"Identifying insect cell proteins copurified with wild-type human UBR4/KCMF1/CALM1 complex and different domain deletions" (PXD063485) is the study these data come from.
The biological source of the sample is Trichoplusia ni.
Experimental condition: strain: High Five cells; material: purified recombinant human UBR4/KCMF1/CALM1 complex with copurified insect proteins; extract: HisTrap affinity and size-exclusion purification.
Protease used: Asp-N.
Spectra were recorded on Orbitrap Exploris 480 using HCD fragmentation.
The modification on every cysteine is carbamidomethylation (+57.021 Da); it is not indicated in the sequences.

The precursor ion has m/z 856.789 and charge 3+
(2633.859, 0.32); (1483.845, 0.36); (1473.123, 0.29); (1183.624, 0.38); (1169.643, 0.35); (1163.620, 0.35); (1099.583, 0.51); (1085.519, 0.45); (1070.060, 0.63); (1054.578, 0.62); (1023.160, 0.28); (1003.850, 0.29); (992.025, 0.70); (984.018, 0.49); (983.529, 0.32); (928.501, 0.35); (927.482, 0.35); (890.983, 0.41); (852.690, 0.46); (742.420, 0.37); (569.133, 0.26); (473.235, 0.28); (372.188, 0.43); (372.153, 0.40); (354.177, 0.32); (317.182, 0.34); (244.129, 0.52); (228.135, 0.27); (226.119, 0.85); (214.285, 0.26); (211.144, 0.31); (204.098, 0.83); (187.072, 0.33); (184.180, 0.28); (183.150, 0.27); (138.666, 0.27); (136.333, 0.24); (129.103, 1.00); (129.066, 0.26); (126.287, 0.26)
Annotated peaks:
  226.12 b2-H2O
  204.10 y2
  992.03 y17++
  1070.06 b18++
  244.13 b2
  1085.52 b9
  372.19 b3
  372.15 int. QNE
  742.42 y13++
  1483.85 y13
  317.18 y3
  187.07 y2-NH3
  354.18 b3-H2O
  211.14 int. PL
  473.24 b4
  183.15 int. PL-CO
  228.14 int. QV
Suggested sequence: DKQTLQNEQPLQVARCTKIINA
Conf.: 90%
Other possibilities: none found
Mods: only the fixed ones
Monoisotopic mass: 2567.3490 Da
Matched intensity: 47%
Bonds covered: 8 of 21
Species: Trichoplusia ni